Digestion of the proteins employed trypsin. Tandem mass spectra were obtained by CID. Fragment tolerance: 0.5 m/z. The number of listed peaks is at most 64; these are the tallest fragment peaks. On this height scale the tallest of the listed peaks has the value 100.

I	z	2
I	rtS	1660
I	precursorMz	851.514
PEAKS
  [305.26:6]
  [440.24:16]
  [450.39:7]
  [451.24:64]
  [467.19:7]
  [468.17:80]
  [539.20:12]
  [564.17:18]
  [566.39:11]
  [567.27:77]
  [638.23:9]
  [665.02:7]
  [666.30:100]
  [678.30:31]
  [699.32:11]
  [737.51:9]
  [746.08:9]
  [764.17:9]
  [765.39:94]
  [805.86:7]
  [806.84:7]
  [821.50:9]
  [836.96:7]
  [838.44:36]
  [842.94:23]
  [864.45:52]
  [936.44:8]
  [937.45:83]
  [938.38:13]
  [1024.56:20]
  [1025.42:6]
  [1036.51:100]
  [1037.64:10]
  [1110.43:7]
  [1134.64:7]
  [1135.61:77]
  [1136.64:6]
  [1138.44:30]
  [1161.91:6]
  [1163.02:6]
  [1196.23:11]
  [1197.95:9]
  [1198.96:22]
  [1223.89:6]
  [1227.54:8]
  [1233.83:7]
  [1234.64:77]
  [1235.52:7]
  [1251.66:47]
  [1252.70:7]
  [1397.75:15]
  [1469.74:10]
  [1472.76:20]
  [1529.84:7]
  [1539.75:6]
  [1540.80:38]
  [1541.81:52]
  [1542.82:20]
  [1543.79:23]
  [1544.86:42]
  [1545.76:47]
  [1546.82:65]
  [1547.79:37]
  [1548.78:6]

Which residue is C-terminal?
Lysine, written K.

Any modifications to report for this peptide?
Yes, specifically an iTRAQ 8-plex tag on the N-terminus, carbamidomethylation on C6 and an iTRAQ 8-plex tag on K9.

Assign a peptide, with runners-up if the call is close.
{"[iTRAQ8plex]-YVVVVC[Carbamidomethyl]NLK[iTRAQ8plex]": "99%"}

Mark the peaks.
440.24 (a1) | 451.24 (y1) | 468.17 (b1) | 539.20 (a2) | 564.17 (y2) | 567.27 (b2) | 638.23 (a3) | 666.30 (b3) | 678.30 (y3) | 765.39 (b4) | 838.44 (y4) | 864.45 (b5) | 937.45 (y5) | 938.38 (y5 M+1) | 1024.56 (b6) | 1025.42 (b6 M+1) | 1036.51 (y6) | 1037.64 (y6 M+1) | 1135.61 (y7) | 1136.64 (y7 M+1) | 1138.44 (b7) | 1234.64 (y8) | 1235.52 (y8 M+1) | 1251.66 (b8) | 1252.70 (b8 M+1)

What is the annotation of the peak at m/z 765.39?
The m/z 765.39 peak is b4, meaning the first 4 residues (YVVV), charge 1+.